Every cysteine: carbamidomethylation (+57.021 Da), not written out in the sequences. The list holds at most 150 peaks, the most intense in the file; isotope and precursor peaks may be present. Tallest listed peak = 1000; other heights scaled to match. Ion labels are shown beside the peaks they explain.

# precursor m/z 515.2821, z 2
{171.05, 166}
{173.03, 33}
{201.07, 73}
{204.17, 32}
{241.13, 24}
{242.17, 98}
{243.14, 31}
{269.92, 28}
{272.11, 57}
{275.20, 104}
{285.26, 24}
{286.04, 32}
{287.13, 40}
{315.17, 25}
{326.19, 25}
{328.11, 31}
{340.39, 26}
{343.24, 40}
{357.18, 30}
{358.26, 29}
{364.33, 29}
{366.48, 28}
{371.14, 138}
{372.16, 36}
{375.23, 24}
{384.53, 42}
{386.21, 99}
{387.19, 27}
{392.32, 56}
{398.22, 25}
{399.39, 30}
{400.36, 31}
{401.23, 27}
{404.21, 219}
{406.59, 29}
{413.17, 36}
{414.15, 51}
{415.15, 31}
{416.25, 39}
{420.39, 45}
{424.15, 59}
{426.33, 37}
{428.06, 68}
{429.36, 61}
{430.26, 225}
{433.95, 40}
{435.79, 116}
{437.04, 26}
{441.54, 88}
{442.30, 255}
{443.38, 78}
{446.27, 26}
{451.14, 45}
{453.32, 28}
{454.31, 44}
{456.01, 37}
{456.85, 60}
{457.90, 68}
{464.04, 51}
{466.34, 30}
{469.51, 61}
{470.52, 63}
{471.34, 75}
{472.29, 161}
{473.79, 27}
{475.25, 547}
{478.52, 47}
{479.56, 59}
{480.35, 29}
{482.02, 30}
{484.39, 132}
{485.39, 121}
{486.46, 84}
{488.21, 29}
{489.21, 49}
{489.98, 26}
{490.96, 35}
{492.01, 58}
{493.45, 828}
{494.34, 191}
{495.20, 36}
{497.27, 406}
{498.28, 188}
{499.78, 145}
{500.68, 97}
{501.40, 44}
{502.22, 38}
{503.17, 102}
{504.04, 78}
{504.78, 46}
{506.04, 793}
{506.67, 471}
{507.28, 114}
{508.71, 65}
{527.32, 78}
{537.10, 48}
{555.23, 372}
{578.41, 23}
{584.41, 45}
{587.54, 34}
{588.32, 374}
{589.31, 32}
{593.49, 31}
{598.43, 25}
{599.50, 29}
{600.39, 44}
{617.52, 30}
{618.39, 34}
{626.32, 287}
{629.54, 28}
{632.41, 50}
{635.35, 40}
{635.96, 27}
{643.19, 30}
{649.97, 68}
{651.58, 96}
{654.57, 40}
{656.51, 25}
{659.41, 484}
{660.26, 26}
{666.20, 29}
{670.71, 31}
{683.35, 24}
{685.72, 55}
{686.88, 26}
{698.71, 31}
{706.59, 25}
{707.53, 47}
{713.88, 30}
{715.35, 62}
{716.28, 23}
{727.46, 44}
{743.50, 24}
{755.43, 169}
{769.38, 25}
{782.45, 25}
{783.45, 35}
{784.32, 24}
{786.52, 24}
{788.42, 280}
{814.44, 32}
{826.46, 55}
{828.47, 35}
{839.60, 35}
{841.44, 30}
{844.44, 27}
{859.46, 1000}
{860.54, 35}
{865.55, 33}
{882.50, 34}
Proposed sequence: not identified
Precursor neutral mass: 1028.550 Da

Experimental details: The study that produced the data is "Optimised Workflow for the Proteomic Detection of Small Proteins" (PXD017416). Derived from Bacillus subtilis subsp. subtilis str. 168. Conditions of this sample: strain: 168 trp+; material: cells; extract: Lys-C digest; method: LTQ Orbitrap Elite, CID. Fragmented by CID. Expect fragment mass errors of up to 0.5 m/z.